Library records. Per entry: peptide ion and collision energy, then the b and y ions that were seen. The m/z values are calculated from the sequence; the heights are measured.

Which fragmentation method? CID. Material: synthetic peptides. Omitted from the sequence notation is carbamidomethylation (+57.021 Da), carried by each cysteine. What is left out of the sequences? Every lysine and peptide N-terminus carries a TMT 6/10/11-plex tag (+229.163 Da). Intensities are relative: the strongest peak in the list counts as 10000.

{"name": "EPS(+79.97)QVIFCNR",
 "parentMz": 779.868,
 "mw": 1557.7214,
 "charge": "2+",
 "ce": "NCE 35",
 "mz": [289.162,359.213,449.193,456.266,596.261,600.765,623.264,709.345,751.323,808.413,850.391,936.472,963.475,1103.470,1110.543,1200.523,1270.574,1384.617],
 "i": [200,10000,1300,300,4800,800,100,5298,700,1899,1899,4199,3201,5601,800,5898,100,400],
 "ann": ["y2+","b1+","y3+","b2+","y4+","y9++","b3+","y5+","b4+","y6+","b5+","y7+","b6+","y8+","b7+","y9+","b8+","b9+"]}

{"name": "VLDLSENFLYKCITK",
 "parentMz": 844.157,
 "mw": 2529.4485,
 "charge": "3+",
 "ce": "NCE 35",
 "mz": [329.239,376.276,442.323,477.323,554.352,557.350,590.407,635.883,670.434,692.425,750.438,757.466,765.960,822.981,886.508,887.502,891.016,931.018,971.031,987.560,1000.551,1027.573,1045.074,1078.097,1101.616,1107.696,1147.620,1260.704,1270.759,1383.843,1423.767,1530.912],
 "i": [1100,900,700,1400,1000,5400,700,1700,1000,1200,2400,700,1000,1899,900,1300,2700,2300,1899,10000,1000,1300,2500,1100,5098,1200,900,700,1100,400,400,100],
 "ann": ["b1+","y1+","b2+","y2+","y5++","b3+","y3+","y6++","b4+","y7++","y4+","b5+","y8++","y9++","b6+","y10++","b11++","y11++","b12++","y12++","b7+","b13++","y13++","b14++","y14++","y5+","b8+","b9+","y6+","y7+","b10+","y8+"]}

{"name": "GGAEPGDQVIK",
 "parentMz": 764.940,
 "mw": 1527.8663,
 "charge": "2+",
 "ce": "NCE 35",
 "mz": [287.192,344.213,376.276,415.250,416.260,489.360,493.298,544.293,588.428,641.346,698.367,716.487,813.394,831.514,888.535,941.453,985.588,1040.521,1114.631,1153.605,1185.668,1242.689],
 "i": [300,600,3101,1500,100,2100,100,8599,900,300,1400,8398,10000,400,300,1300,10000,2000,700,2900,300,300],
 "ann": ["b1+","b2+","y1+","b3+","y5++","y2+","y7++","b4+","y3+","b5+","b6+","y4+","b7+","y5+","y6+","b8+","y7+","b9+","y8+","b10+","y9+","y10+"]}

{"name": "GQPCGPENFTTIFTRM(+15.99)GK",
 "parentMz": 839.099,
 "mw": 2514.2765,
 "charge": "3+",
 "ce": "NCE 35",
 "mz": [376.276,415.250,672.334,780.924,893.972,922.482,955.451,968.483,1051.024,1070.511],
 "i": [3000,3000,6001,3999,1000,10000,3000,1000,7002,3000],
 "ann": ["y1+","b2+","b4+","y11++","y13++","y14++","b7+","b15++","y16++","b17++"]}

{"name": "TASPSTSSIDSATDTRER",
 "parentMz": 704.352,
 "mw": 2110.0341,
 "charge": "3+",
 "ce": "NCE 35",
 "mz": [230.635,281.159,304.162,331.218,338.672,389.196,402.255,424.715,460.263,468.231,489.287,525.744,561.310,582.286,586.340,625.802,669.318,673.372,676.337,719.842,763.358,774.419,777.385,811.884,848.422,855.400,861.452,890.919,904.447,935.454,948.484,968.969,1050.481,1061.568,1176.595,1250.597,1263.627,1550.738],
 "i": [600,5898,500,400,200,200,700,400,200,10000,1700,500,800,400,100,300,1500,1500,800,200,200,700,400,1300,200,1000,600,1300,700,700,900,2700,300,300,2700,400,100,1400],
 "ann": ["y3++","y4++","y2+","b1+","y5++","y6++","b2+","y7++","y3+","y8++","b3+","y9++","y4+","y10++","b4+","y11++","y12++","b5+","y5+","y13++","y14++","b6+","y6+","y15++","y7+","y16++","b7+","y17++","b16++","y8+","b8+","b17++","y9+","b9+","b10+","y11+","b11+","b14+"]}